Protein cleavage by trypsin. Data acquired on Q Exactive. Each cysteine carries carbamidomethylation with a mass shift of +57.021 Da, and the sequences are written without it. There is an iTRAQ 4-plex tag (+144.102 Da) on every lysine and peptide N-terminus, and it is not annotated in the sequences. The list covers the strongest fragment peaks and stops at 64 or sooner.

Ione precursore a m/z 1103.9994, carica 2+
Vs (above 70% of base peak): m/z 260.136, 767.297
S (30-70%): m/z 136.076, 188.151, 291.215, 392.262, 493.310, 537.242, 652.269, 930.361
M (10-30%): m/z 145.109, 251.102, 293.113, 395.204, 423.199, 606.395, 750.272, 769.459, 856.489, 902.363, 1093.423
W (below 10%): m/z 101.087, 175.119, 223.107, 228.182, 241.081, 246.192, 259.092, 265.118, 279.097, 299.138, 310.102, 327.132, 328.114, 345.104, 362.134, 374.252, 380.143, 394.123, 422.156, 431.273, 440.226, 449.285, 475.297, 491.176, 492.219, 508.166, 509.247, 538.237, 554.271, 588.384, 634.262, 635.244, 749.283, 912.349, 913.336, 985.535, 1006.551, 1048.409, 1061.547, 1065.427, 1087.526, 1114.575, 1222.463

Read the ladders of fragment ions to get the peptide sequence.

The precursor ion at m/z 1103.9994 carries charge 2+, so its neutral mass is 2205.984 Da.

The y ions, taken from the C-terminus, build up from water plus a proton (19.018):
y1 291.215: +272.197 = K(+144.10)
y2 392.262: +101.047 = T
y3 493.310: +101.048 = T
y4 606.395: +113.085 = L/I
y5 769.459: +163.064 = Y
y6 856.489: +87.030 = S
y7 985.535: +129.046 = E
y8 1114.575: +129.040 = E
Step from the final y ion to the whole peptide (MH+): 1092.42 = a gap of unknown composition

b ladder, starting at 1.007 for a proton, read from the N-terminus:
b1 260.136: +259.129 = D with the terminal +144.10
b2 423.199: +163.063 = Y
b3 537.242: +114.043 = N
b4 652.269: +115.027 = D
b5 767.297: +115.028 = D
b6 930.361: +163.064 = Y
b7 1093.423: +163.062 = Y
b8 1222.463: +129.040 = E

The peptide comes out as DYNDDYYEESYLTTK, calculated mass 2205.983 Da. These steps cannot tell L from I.

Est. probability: 99%
Marked peaks:
- Y immonium, 136.076
- cleaved tag, 145.109
- int SY-CO, 223.107
- int EE-H2O, 241.081
- int SY, 251.102
- int EE, 259.092
- b1, 260.136
- int YE-CO, 265.118
- int DY, 279.097
- y1, 291.215
- int YE, 293.113
- int YY-CO, 299.138
- int YY, 327.132
- int NDD, 345.104
- int ESY-H2O, 362.134
- y2-H2O, 374.252
- int ESY, 380.143
- y2, 392.262
- int DDY, 394.123
- a2, 395.204
- int YEE, 422.156
- b2, 423.199
- y3-H2O, 475.297
- y3, 493.310
- int YNDD, 508.166
- a3, 509.247
- b3, 537.242
- y4-H2O, 588.384
- y4, 606.395
- b4-H2O, 634.262
- b4-NH3, 635.244
- b4, 652.269
- b5-H2O, 749.283
- b5-NH3, 750.272
- b5, 767.297
- y5, 769.459
- y6, 856.489
- a6, 902.363
- b6-H2O, 912.349
- b6-NH3, 913.336
- b6, 930.361
- y7, 985.535
- a7, 1065.427
- b7, 1093.423
- y8, 1114.575
- b8, 1222.463